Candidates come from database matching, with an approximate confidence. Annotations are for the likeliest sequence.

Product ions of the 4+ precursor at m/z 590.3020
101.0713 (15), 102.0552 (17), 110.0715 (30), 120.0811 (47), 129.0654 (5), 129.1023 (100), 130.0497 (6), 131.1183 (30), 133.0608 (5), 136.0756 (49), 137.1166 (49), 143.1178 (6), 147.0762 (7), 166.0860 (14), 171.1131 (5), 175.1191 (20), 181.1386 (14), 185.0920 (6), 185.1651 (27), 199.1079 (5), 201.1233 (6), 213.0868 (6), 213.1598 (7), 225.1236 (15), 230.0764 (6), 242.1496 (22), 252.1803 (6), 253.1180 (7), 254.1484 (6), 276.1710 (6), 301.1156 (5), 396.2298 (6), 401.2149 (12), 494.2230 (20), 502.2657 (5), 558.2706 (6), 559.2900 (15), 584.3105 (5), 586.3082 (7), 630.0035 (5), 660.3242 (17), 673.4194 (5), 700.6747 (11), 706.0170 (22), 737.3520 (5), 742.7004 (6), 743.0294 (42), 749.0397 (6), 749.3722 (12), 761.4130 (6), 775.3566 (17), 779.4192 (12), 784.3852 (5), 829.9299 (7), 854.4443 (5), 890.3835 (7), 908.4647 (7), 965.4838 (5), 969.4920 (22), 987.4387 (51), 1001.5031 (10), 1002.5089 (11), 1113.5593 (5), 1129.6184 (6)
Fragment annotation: 175.12 (y1 +R), 401.21 (y3 +PE), 502.27 (y4 +T), 660.32 (y6 +GT), 775.36 (y7 +D), 890.38 (y8 +D), 987.44 (y9 +P), 494.22 (y9++), 558.27 (y10++ +K), 908.46 (y16++), 1001.50 (y18++ +DA), 706.02 (y19+++ +N), 242.15 (b2 +IQ), 854.44 (b8), 1113.56 (y20-H2O++), 225.12 (b2-NH3), 301.12 (internal NDA), 101.07 (imm. Q), 102.06 (imm. E), 120.08 (imm. F)
Suggested sequence: IQNDAGVRIQFKPDDGTTPER as its M+1 isotope
Confidence: 0.90
Also possible: -
Modified residues: none | Chemical formula: C100H161N31O35 | Share of listed intensity explained: 35% | Bonds covered: 12 of 20 | Taxon: Homo sapiens | Stretches of unproven order: I1-Q2, D4-A5, G6-R8, I9-F11, G16-T17, P19-E20

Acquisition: Species: Homo sapiens. Sample details: strain: MCF-7; material: cell lysate; method: SILAC, Q Exactive; silac pair: MCF-7 vs MCF-7 control. Protease for the digest: trypsin. For these spectra the fragmentation method was HCD.